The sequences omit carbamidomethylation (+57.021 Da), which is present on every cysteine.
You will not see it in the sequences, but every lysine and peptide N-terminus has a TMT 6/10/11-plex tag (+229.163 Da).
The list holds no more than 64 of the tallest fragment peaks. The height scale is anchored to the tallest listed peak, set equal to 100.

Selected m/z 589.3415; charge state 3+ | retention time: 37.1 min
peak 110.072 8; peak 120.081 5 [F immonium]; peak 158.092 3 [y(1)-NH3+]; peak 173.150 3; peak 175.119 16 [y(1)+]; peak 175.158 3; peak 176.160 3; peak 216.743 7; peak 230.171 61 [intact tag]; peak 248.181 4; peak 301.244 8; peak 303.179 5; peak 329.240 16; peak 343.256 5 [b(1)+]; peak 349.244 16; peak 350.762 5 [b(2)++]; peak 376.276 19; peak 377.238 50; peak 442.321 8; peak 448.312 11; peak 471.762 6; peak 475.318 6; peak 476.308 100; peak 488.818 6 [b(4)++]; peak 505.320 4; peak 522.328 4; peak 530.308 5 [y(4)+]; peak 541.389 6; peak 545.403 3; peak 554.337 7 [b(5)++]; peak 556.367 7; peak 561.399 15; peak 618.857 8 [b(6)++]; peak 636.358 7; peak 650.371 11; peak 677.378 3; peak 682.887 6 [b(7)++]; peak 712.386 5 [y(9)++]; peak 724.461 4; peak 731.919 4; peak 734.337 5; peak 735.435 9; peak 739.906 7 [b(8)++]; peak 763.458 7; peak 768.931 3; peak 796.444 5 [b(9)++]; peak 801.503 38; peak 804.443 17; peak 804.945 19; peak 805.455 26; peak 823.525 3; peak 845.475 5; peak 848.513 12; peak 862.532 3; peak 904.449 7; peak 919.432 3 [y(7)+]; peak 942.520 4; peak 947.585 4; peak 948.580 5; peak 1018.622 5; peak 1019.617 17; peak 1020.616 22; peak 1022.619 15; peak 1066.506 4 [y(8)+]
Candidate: IKFEMEQNLR, strong, 90%
Calculated monoisotopic mass: 1764.9962 Da
Explained intensity: 21%
Backbone bonds with an ion: 9 of 9
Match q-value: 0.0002
Species: Homo sapiens
Residues the ladder does not order: none

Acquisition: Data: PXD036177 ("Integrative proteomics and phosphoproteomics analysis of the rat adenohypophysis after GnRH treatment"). The specimen is from Rattus norvegicus. Sample conditions: material: adenohypophysis; multiplexed conditions: negative control and GnRH (gonadorelin) treated. The digest was prepared with trypsin. Data were collected with HCD fragmentation on Q Exactive HF.